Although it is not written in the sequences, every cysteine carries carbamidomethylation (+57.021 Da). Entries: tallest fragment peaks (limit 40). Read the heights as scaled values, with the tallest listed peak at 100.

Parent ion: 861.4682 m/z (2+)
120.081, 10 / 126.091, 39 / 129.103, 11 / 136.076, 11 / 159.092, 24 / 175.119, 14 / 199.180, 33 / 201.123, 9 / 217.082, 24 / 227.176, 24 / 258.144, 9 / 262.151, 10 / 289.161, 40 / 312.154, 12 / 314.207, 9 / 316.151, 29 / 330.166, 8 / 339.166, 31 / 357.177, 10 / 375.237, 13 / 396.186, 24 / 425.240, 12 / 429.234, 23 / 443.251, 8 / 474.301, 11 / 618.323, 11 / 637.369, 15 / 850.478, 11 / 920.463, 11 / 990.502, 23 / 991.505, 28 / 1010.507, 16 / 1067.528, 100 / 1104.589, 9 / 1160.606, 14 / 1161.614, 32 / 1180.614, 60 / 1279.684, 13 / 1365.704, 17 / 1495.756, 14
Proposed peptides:
1) ILSEVLGCNVYVISR: 99%
Modified residues: only the fixed ones | Calculated monoisotopic mass: 1720.9182 Da | Share of listed intensity explained: 59% | Backbone bonds with an ion: 12 of 14 | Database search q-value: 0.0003 | Measured neutral mass: 1720.922 Da | Order not shown by the fragments: N9-V10
Marked peaks: imm Y 136.076 | y1 175.119 | a2 199.180 | int(LS) 201.123 | int(SE) 217.082 | b2 227.176 | y2 262.151 | int(LSE-H2O) 312.154 | b3 314.207 | int(SEV) 316.151 | int(LSE) 330.166 | y3 375.237 | b4-H2O 425.240 | int(LSEV) 429.234 | b4 443.251 | y4 474.301 | y5 637.369 | y7 850.478 | y8 1010.507 | y9 1067.528 | y10 1180.614 | y11 1279.684 | y13 1495.756

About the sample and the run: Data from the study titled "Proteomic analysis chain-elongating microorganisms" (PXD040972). Experimental condition: organism: Clostridium kluyveri-dominated enrichment culture; material: cell pellet; medium: mineral medium. Digestion of the proteins employed trypsin. Data were collected with HCD fragmentation on Q Exactive.